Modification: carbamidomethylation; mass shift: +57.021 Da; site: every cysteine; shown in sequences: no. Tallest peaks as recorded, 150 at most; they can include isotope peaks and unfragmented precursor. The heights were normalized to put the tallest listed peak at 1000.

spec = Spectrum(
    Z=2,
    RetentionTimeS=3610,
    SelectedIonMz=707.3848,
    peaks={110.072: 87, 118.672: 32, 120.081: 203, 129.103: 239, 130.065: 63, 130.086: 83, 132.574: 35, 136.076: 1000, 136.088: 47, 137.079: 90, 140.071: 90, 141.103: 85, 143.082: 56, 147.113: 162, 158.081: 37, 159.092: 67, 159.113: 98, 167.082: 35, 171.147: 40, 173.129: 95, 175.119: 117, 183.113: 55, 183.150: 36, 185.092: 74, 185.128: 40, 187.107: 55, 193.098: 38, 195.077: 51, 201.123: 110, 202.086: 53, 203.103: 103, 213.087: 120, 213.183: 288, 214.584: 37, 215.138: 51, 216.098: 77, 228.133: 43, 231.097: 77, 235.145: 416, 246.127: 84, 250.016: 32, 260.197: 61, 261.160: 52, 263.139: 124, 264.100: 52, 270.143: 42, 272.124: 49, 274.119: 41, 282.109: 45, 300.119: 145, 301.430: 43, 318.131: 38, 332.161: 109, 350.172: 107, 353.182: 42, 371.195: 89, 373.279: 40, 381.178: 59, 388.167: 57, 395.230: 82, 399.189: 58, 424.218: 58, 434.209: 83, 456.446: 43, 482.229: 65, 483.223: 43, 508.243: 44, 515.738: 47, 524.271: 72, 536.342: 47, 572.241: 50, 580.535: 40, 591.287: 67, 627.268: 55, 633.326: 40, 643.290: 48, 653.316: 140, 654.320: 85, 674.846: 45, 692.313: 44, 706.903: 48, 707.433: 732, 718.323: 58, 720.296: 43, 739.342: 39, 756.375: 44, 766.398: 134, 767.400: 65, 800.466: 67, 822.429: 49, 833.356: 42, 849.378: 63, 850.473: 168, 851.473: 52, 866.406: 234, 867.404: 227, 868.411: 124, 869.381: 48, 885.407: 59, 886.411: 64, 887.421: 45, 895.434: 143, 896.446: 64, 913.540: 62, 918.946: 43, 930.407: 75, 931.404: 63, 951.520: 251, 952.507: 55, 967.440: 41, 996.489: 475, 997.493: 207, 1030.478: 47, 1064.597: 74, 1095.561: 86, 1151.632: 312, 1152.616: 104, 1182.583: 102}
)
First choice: VYSLTGEQYILK
Confidence: confident
Elemental formula: C66H104N14O20
Calculated monoisotopic mass: 1412.7551 Da
Precursor error: -0.1 ppm
Bonds covered: 8 of 11
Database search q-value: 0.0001
Neutral mass: 1412.755 Da
Residues the ladder does not order: V1-Y2, G6-Q8
Matched peaks: {"129.10": "y1-H2O", "130.09": "y1-NH3", "136.08": "immonium Y", "137.08": "immonium Y+i", "147.11": "y1", "235.15": "a2", "260.20": "y2", "263.14": "b2", "332.16": "b3-H2O", "350.17": "b3", "373.28": "y3", "536.34": "y4", "850.47": "y7", "851.47": "y7+i", "951.52": "y8", "1064.60": "y9", "1151.63": "y10"}

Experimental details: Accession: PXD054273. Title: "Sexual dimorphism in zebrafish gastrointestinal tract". The sample comes from Danio rerio. Label-free proteomics of the zebrafish gastrointestinal tract to identify proteins underlying sexual dimorphism in digestion, absorption and drug metabolism. Sample conditions: material: gastrointestinal tract. Protein cleavage by trypsin. For these measurements the instrument was Q Exactive HF and fragmentation was done by HCD.